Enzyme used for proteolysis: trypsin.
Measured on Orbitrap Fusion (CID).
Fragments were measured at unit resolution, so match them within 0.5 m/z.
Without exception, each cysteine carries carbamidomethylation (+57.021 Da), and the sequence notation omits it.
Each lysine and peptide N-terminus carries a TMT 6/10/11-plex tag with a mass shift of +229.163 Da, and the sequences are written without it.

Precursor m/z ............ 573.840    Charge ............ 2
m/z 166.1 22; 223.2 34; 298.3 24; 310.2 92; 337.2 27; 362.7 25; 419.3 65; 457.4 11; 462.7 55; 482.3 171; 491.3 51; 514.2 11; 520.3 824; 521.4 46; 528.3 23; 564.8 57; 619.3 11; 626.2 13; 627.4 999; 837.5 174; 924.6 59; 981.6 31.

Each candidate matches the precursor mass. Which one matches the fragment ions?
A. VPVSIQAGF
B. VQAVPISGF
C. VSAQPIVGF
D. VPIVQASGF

B.

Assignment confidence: 0.99
Interpreted peaks:
y1	166.1
y2	223.2
y3	310.2
y5	520.3
y5+i	521.4
b3	528.3
parent-H2O²⁺	564.8
y6	619.3
b4	627.4
b6	837.5
b7	924.6
b8	981.6